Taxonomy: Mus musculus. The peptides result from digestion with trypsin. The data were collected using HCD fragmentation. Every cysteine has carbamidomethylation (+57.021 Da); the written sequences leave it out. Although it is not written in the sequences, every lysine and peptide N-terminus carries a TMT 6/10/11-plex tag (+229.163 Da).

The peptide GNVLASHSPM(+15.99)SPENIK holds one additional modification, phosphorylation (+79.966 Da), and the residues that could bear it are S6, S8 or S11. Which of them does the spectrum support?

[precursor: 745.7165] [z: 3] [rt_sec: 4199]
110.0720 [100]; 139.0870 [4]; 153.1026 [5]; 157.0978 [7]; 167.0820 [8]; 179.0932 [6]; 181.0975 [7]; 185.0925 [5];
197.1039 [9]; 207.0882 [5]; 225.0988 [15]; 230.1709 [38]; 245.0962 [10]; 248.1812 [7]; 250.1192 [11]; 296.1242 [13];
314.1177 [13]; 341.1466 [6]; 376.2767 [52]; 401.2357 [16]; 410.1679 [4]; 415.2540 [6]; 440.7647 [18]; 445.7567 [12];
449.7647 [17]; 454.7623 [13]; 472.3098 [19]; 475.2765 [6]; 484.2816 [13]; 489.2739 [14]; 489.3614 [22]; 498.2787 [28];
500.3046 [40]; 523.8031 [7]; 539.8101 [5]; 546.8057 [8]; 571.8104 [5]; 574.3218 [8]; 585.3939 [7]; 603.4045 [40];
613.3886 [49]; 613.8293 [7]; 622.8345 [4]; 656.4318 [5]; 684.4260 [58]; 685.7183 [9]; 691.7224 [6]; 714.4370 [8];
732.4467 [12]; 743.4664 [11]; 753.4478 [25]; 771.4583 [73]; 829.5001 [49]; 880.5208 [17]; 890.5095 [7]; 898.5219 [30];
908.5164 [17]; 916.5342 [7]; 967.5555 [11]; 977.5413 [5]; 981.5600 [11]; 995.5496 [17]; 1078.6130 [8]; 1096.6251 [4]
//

It is S11, and not S8, that fits b8(2+) at 498.2787, b9(2+) at 546.8057 and b8 at 995.5496. b8(2+) at 498.2787, b6 at 771.4583 and b7 at 908.5164: consistent with S11, not with S6. Site = S11; peptide = GNVLASHSPM(+15.99)S(+79.97)PENIK.

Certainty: 99%
Labelled peaks: 110.0720 = H immonium | 157.0978 = int. SP-28 | 167.0820 = int. SP-18 | 185.0925 = int. SP | 197.1039 = int. SH-28 | 207.0882 = int. SH-18 | 225.0988 = int. SH | 230.1709 = whole tag | 245.0962 = int. PM(+15.99) | 341.1466 = int. PEN | 376.2767 = y1 | 401.2357 = b2 | 415.2540 = y5(2+) | 445.7567 = b7-18(2+) | 449.7647 = y6-98(2+) | 454.7623 = b7(2+) | 472.3098 = a3 | 489.2739 = b8-18(2+) | 489.3614 = y2 | 498.2787 = b8(2+) | 500.3046 = b3 | 546.8057 = b9(2+) | 571.8104 = y8-98(2+) | 585.3939 = y3-18 | 603.4045 = y3 | 613.3886 = b4 | 656.4318 = a5 | 684.4260 = b5 | 714.4370 = y4-18 | 732.4467 = y4 | 743.4664 = a6 | 753.4478 = b6-18 | 771.4583 = b6 | 829.5001 = y5 | 880.5208 = a7 | 890.5095 = b7-18 | 898.5219 = y6-98 | 908.5164 = b7 | 967.5555 = a8 | 977.5413 = b8-18 | 995.5496 = b8